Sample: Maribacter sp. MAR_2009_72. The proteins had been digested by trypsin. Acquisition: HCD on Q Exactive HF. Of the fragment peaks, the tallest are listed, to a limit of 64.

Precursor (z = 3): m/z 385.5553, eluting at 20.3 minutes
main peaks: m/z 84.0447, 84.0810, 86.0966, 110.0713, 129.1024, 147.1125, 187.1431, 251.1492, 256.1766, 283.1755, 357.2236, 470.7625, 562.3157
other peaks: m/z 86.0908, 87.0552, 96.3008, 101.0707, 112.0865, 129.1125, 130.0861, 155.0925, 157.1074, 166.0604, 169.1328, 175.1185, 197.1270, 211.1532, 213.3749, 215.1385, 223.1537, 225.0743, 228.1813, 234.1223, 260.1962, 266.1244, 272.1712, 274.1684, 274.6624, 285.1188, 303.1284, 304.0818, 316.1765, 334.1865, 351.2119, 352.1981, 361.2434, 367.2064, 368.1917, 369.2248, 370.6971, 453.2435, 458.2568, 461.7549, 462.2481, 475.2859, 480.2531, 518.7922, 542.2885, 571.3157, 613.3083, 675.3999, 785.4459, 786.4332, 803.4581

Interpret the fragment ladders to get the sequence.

Precursor m/z = 385.5553, charge = 3+, neutral mass = 1153.644 Da.

In the y series, reading runs from the C-terminus and begins at water plus a proton (19.018):
y1 147.1125: +128.0947 = K
y2 260.1962: +113.0837 = L/I
y3 361.2434: +101.0472 = T
y4 475.2859: +114.0425 = N
y5 562.3157: +87.0298 = S
y6 675.3999: +113.0842 = L/I
y7 803.4581: +128.0582 = Q
Remaining mass between the last y ion and MH+: 351.19 = a gap that this step does not resolve

b series, read from the N-terminus, beginning at a proton (1.007):
b2 215.1385: +214.1312 = a mass that would fit L/I + T
b3 352.1981: +137.0596 = H
b4 480.2531: +128.0550 = Q

Result: (214.1312 Da)HQLSNTLK, incomplete where a mass is shown. L stands for leucine or isoleucine, which have the same mass.

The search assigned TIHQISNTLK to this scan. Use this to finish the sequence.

214.1312: TI, 214.132 by calculation
Its calculated mass is 1153.646 Da, and the precursor gives 1153.644.

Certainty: 0.99
Matched peaks:
y1 +K 147.1125
y2 +L 260.1962
y3 +T 361.2434
y4 +N 475.2859
y5 +S 562.3157
y6 +I 675.3999
y7 +Q 803.4581
y8 2+ +H 470.7625
b2 +TI 215.1385
b3 +H 352.1981
b4 +Q 480.2531
y1-H2O 129.1024
y1-NH3 130.0861
y4-NH3 458.2568
y7-H2O 785.4459
y7-NH3 786.4332
y8-H2O 2+ 461.7549
y9-NH3 2+ 518.7922
b2-H2O 197.1270
b3-H2O 334.1865
b4-H2O 462.2481
a2 187.1431
int IH-CO 223.1537
int IH 251.1492
int HQ 266.1244
int SNT-H2O 285.1188
int SNT 303.1284
Imm-Q-NH3 84.0447
Imm-K-NH3 84.0810
Imm-L/I 86.0966
Imm-N 87.0552
Imm-Q 101.0707
Imm-H 110.0713